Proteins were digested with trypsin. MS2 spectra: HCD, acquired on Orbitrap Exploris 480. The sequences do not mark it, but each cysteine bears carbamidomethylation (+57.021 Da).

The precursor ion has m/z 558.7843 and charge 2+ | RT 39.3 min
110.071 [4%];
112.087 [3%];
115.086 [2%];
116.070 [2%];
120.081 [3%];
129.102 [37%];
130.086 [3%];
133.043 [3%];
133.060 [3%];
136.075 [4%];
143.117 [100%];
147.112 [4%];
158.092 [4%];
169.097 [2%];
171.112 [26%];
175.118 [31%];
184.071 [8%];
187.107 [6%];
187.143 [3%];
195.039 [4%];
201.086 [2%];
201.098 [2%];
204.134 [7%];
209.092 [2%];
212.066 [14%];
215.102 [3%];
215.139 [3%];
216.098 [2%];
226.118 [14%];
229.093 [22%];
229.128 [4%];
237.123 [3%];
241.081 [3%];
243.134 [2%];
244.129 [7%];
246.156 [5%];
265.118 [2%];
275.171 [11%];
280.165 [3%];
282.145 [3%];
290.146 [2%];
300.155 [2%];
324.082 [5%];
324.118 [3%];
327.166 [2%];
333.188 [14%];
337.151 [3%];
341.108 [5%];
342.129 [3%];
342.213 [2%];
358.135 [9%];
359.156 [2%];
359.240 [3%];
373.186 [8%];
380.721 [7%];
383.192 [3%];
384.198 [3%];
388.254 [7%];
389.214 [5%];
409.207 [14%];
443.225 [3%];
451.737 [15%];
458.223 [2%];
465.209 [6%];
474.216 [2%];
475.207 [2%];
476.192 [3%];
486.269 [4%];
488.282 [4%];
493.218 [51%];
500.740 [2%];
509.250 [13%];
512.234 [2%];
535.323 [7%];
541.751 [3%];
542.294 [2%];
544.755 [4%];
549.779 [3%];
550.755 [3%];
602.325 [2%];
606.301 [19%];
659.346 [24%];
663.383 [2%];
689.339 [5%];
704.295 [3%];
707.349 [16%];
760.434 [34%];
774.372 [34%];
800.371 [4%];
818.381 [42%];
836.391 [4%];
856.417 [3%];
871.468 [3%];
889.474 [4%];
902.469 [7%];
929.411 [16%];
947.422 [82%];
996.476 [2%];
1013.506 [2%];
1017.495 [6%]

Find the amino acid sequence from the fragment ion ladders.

A precursor at m/z 558.7843 with charge 2+ means a neutral mass of 1115.554 Da.

y-ion series, C-terminus onward, starting at 19.018 (water plus a proton):
y1 175.118: +156.100 = R
y2 290.146: +115.028 = D
y3 389.214: +99.068 = V
y4 488.282: +99.068 = V
y5 602.325: +114.043 = N
y6 659.346: +57.021 = G
y7 774.372: +115.026 = D
y8 902.469: +128.097 = K
y9 1017.495: +115.026 = D
The last y ion falls 99.07 short of MH+, which corresponds to V

b ladder, starting at 1.007 for a proton, read from the N-terminus:
b2 215.102: +214.095 = a gap that fits D + V (order open)
b4 458.223: +243.121 = a gap that fits D + K, or R + S (order open)

matched_peptide = VDKDGNVVDR; calculated_mass = 1115.557 Da.

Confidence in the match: very high
Fragment annotation: 774.372 is y7, 175.118 is y1, 659.346 is y6, 451.737 is y8 2+, 509.250 is y9 2+, 902.469 is y8, 1017.495 is y9, 187.107 is a2, 389.214 is y3, 488.282 is y4, 158.092 is y1-NH3, 443.225 is y8-NH3 2+, 112.087 is Imm-R-NH3, 215.102 is b2, 549.779 is p-H2O 2+, 500.740 is y9-NH3 2+, 458.223 is b4, 290.146 is y2, 602.325 is y5